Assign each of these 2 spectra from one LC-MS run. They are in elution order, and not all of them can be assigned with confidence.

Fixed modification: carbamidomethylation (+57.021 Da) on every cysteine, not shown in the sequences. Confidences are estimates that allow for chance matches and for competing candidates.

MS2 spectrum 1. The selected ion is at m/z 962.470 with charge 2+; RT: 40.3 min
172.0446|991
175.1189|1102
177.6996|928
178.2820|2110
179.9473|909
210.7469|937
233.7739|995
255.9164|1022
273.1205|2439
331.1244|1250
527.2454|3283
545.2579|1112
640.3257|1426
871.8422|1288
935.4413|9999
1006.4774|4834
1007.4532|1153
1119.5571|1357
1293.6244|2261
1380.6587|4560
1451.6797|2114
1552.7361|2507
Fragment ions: none
Proposed sequence: no reliable match

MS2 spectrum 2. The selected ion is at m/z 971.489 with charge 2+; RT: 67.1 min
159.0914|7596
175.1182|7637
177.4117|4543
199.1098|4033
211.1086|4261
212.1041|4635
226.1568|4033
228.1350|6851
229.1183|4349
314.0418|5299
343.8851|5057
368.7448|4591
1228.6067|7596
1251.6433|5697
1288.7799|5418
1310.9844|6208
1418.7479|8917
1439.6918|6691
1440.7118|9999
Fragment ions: none
Proposed sequence: none found

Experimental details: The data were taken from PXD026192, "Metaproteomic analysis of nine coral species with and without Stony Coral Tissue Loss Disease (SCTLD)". Coral skeleton with tissue was lysed in 5% SDS by brushing and tip sonication, then reduced (DTT), alkylated (CAA) and trypsin-digested on micro S-traps; label-free bottom-up LC-MS/MS on an Orbitrap Fusion Lumos. Conditions of this sample: organism: Diploria labyrinthiformis; material: coral nubbin (tissue with skeleton). Digestion protease: trypsin. Acquired on Orbitrap Fusion Lumos.